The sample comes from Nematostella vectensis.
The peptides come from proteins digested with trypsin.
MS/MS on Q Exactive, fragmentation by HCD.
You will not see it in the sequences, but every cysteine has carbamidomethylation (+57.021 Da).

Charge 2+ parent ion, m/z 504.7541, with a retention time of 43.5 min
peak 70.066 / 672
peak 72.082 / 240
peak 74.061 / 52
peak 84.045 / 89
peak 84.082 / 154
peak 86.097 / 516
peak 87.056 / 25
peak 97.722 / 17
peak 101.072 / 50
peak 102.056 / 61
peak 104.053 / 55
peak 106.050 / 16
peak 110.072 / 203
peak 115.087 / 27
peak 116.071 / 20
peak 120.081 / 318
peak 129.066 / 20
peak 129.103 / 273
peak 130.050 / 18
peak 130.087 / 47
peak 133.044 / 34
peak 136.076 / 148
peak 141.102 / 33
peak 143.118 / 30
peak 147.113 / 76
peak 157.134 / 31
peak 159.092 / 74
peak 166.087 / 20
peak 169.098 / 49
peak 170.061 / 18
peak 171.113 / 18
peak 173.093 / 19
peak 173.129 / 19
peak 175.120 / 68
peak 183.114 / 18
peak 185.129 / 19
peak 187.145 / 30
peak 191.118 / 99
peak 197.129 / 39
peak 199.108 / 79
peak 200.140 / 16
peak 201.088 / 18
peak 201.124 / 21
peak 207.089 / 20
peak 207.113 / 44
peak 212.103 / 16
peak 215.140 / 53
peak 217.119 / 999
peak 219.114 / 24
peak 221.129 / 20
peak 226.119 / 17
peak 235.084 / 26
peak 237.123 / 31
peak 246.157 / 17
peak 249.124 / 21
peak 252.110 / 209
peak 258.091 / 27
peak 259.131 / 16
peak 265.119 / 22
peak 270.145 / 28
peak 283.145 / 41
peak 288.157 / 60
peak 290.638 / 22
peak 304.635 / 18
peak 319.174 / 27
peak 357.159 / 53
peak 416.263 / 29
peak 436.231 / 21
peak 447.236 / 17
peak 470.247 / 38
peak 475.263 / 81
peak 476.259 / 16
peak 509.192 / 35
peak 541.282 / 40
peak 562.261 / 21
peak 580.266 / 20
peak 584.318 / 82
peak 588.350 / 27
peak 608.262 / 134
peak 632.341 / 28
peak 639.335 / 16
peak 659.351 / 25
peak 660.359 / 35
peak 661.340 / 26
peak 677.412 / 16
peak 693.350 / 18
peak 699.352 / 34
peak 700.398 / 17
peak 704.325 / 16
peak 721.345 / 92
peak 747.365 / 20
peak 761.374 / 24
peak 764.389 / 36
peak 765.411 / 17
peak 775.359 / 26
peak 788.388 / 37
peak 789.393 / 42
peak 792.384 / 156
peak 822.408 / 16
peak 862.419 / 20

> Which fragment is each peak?
217.119 (y2), 288.157 (y3), 252.110 (b2), 509.192 (b4), 608.262 (b5), 304.635 (b5++), 721.345 (b6), 792.384 (b7), 102.056 (y1-H2O), 199.108 (y2-H2O), 270.145 (y3-H2O), 235.084 (b2-NH3), 704.325 (b6-NH3), 775.359 (b7-NH3), 580.266 (a5), 693.350 (a6), 764.389 (a7), 141.102 (internal AP-CO), 157.134 (internal LA-CO), 169.098 (internal AP), 185.129 (internal LA), 212.103 (internal NP), 258.091 (internal PC), 357.159 (internal PCV), 470.247 (internal PCVL), 541.282 (internal PCVLA), 70.066 (imm. P), 72.082 (imm. V), 74.061 (imm. T), 86.097 (imm. L/I), 87.056 (imm. N), 110.072 (imm. H), 133.044 (imm. C(cam))

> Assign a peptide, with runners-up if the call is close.
  HNPCVLAPT | fairly confident, 95%

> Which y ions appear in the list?
y2 and y3.

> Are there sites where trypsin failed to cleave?
Missed cleavages: none.

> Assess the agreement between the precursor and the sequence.
Calc. m/z 504.7502, error +7.7 ppm.

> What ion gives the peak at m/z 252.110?
m/z 252.110 is assigned as b2, that is, the first 2 residues (HN), charge 1+.